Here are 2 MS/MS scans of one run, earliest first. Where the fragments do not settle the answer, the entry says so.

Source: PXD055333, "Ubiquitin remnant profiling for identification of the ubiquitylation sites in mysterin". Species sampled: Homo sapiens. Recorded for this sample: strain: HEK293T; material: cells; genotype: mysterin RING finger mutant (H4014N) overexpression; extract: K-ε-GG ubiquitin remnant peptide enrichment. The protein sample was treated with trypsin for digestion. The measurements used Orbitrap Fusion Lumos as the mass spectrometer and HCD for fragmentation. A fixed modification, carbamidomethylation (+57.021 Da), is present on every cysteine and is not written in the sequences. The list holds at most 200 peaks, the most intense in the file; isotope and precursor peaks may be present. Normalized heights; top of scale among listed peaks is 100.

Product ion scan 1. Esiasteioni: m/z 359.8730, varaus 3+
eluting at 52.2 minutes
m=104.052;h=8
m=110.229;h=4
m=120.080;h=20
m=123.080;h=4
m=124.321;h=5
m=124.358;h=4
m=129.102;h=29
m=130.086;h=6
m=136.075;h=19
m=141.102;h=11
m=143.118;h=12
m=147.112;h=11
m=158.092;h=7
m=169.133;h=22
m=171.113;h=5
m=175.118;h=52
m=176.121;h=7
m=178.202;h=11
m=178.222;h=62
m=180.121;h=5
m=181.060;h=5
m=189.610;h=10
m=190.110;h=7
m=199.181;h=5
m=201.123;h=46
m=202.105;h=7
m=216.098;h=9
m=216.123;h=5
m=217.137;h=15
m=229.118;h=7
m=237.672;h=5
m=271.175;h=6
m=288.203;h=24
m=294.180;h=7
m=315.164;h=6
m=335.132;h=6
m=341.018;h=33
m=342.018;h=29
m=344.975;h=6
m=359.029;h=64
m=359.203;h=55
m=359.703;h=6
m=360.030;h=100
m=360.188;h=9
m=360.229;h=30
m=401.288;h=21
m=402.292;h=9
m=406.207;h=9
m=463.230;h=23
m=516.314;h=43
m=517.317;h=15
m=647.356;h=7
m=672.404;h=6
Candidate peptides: {"K(gg)YGVDLIR": "strong, 95%"}
Formula: C48H80N14O14
Protein match: WD repeat-containing protein 82 (WDR82, Q6UXN9)
Protein positions: 63-70
Species: Homo sapiens
Measured neutral mass: 1076.597 Da
Peaks accounted for: [(136.075, "imm. Y"), (158.092, "y1-NH3"), (175.118, "y1"), (176.121, "y1 isotope"), (271.175, "y2-NH3"), (288.203, "y2"), (401.288, "y3"), (402.292, "y3 isotope"), (406.207, "b2"), (463.230, "b3"), (516.314, "y4"), (517.317, "y4 isotope"), (672.404, "y6")]

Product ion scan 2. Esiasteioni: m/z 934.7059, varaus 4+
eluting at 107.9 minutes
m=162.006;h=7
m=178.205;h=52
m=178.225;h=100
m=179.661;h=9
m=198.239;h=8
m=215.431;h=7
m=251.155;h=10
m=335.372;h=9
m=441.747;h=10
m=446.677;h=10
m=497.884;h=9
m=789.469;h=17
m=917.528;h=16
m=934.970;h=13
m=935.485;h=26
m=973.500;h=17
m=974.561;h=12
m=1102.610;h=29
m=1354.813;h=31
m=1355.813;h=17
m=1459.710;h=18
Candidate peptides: {"GLCDNMEPETFLDHEMVFLLK(gg)GQQASPFVLR": "weak, 60%", "other": "weak, 40%"}
Measured neutral mass: 3734.794 Da
Peaks accounted for: [(789.469, "y7"), (917.528, "y8"), (974.561, "y16^2"), (1102.610, "y10")]